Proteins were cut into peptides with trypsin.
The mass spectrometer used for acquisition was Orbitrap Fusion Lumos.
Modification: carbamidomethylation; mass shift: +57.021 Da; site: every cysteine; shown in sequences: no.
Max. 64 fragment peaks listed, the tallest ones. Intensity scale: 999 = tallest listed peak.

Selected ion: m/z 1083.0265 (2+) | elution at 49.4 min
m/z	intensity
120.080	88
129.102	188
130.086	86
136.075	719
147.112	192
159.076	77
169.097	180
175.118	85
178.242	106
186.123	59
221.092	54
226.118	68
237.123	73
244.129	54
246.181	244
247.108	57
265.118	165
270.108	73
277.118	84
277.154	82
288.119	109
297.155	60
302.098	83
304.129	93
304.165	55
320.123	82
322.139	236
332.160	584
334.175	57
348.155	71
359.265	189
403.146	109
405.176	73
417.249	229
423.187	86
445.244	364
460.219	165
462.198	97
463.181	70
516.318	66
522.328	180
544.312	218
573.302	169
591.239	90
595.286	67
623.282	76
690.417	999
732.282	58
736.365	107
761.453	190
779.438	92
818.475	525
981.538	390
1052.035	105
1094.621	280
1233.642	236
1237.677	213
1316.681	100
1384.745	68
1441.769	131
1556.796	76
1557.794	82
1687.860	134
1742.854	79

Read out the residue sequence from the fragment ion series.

With a charge of 2+, the precursor at m/z 1083.0265 amounts to 2164.038 Da as a neutral molecule.

y series (read from the C-terminus; start 19.018, water plus a proton):
y1 147.112: +128.094 = K
y2 246.181: +99.069 = V
y3 359.265: +113.084 = L/I
y4 522.328: +163.063 = Y
y6 690.417: +168.089 = maybe A + P; order not shown
y7 761.453: +71.036 = A
y8 818.475: +57.022 = G
y9 981.538: +163.063 = Y
y10 1094.621: +113.083 = L/I
y11 1237.677: +143.056 = E(+14.02)
y12 1384.745: +147.068 = F
y13 1441.769: +57.024 = G
y14 1556.796: +115.027 = D
y16 1742.854: +186.058 = maybe A + D, or E + G; order not shown
Beyond the last y ion, up to the whole peptide (MH+): 422.19 = a gap (residues unknown)

The b series is read from the N-terminus and starts from a proton (1.007):
b2 159.076: +158.069 = maybe A + S, or G + T; order not shown
b3 322.139: +163.063 = Y
b4 423.187: +101.048 = T

That gives {158.069}YT{186.058}DGFE[Methyl]LYGA{168.089}YLVK; these steps do not settle the rest. Mass does not tell L from I, so L stands for either.

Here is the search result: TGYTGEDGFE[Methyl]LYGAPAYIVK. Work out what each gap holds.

TG accounts for the 158.069 gap (calc. 158.069).
GE accounts for the 186.058 gap (calc. 186.064).
PA accounts for the 168.089 gap (calc. 168.090).
Whole peptide: calculated 2164.036 Da, measured 2164.038.

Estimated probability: 0.90
Peak labels: 120.080 (imm F), 129.102 (y1-H2O+), 130.086 (y1-NH3+), 136.075 (imm Y), 147.112 (y1+), 159.076 (b2+), 169.097 (internal AP), 221.092 (internal GY), 226.118 (internal GAP), 237.123 (internal YT-CO), 246.181 (y2+), 247.108 (internal YT-H2O), 265.118 (internal YT), 270.108 (internal TGE-H2O), 277.154 (internal LY), 288.119 (internal TGE), 297.155 (internal GAPA), 302.098 (internal GED), 304.129 (b3-H2O+), 320.123 (internal DGF), 322.139 (b3+), 332.160 (internal PAY), 334.175 (internal LYG), 348.155 (internal GFE[Methyl]), 359.265 (y3+), 403.146 (internal TGED), 405.176 (b4-H2O+), 423.187 (b4+), 445.244 (internal PAYI), 462.198 (b5-H2O+), 463.181 (internal DGFE[Methyl]), 522.328 (y4+), 544.312 (internal PAYIV), 591.239 (b6-H2O+), 690.417 (y6+), 761.453 (y7+), 818.475 (y8+), 981.538 (y9+), 1094.621 (y10+), 1237.677 (y11+), 1384.745 (y12+), 1441.769 (y13+), 1556.796 (y14+), 1557.794 (y14+ iso1), 1742.854 (y16+)